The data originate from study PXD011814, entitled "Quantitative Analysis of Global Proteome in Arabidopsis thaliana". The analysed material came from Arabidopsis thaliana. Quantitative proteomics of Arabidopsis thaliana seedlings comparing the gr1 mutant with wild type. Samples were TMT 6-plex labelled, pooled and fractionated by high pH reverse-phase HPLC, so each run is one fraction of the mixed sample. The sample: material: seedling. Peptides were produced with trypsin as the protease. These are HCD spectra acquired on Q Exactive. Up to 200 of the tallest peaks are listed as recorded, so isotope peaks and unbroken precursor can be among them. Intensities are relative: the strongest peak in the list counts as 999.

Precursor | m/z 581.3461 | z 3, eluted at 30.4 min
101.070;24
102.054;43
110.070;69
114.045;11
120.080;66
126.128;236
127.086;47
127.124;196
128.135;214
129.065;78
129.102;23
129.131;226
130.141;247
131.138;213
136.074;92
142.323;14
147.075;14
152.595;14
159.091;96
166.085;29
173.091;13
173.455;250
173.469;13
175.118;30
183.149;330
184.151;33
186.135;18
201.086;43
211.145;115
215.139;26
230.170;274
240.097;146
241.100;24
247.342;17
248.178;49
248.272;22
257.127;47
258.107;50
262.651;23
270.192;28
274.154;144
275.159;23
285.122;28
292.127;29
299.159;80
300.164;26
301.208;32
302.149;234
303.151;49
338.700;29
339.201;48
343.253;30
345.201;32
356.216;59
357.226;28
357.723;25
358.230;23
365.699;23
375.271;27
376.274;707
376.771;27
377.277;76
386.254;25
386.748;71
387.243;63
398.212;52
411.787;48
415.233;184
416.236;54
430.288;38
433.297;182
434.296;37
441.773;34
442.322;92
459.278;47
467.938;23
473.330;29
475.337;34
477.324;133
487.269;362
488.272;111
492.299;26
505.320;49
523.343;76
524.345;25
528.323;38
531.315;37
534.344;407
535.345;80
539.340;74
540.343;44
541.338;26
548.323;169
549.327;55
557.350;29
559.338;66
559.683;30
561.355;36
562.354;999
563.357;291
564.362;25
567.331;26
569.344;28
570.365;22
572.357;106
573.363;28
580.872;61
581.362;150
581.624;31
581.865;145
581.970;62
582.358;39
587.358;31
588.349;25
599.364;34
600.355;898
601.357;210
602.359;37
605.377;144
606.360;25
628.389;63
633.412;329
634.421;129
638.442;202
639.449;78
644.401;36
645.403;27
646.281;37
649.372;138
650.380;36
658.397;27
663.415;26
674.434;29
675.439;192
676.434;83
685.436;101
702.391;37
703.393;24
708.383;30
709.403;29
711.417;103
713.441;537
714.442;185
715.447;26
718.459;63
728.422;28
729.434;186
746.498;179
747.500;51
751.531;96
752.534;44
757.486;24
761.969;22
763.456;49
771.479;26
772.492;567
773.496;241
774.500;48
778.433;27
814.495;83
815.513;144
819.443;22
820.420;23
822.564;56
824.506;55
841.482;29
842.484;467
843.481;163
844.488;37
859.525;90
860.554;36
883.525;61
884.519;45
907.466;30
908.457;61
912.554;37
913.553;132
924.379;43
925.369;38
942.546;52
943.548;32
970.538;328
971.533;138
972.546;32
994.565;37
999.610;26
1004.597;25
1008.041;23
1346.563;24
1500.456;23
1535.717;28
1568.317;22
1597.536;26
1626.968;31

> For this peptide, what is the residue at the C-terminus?
K = lysine.

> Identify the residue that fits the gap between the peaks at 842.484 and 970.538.
Observed difference: 128.054. Matching residue: glutamine (Q). Residue mass: 128.059.

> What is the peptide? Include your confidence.
[TMT6plex]-AGELIEQPIWK[TMT6plex] - 0.99

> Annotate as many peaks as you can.
376.274 [y(1)]; 562.354 [y(2)]; 675.439 [y(3)]; 772.492 [y(4)]; 386.748 [y(4)^2]; 628.389 [y(8)^2]; 301.208 [b(1)]; 487.269 [b(3)]; 600.355 [b(4)]; 713.441 [b(5)]; 842.484 [b(6)]; 970.538 [b(7)]; 883.525 [y(5)-17]; 459.278 [a(3)]; 572.357 [a(4)]; 942.546 [a(7)]; 183.149 [int PI-28]; 211.145 [int PI]; 240.097 [int EQ-18]; 258.107 [int EQ]; 339.201 [int QPI]; 356.216 [int ELI]; 101.070 [imm(Q)]; 102.054 [imm(E)]; 159.091 [imm(W)]; 230.170 [cleaved tag]; 126.128 [tag reporter]; 127.124 [tag reporter]; 128.135 [tag reporter]; 129.131 [tag reporter]; 130.141 [tag reporter]; 131.138 [tag reporter]; 184.151 [int PI-28+i]; 241.100 [int EQ-18+i]; 377.277 [y(1)+i]; 488.272 [b(3)+i]; 563.357 [y(2)+i]; 564.362 [y(2)+2i]; 573.363 [a(4)+i]; 601.357 [b(4)+i]; 602.359 [b(4)+2i]; 714.442 [b(5)+i]; 715.447 [b(5)+2i]; 773.496 [y(4)+i]; 774.500 [y(4)+2i]; 843.481 [b(6)+i]; 844.488 [b(6)+2i]; 943.548 [a(7)+i]; 971.533 [b(7)+i]

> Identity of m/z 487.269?
The ion b(3) gives the peak at m/z 487.269; it corresponds to the first 3 residues (AGE), charge 1+.

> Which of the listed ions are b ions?
b1, b3, b4, b5, b6 and b7.

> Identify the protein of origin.
F1K23.12 (Q9SHQ0), residues 317 to 327 (not unique: other genes encoding it, 2).

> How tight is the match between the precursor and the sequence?
We calculate m/z 581.3466, so the error is -0.9 ppm.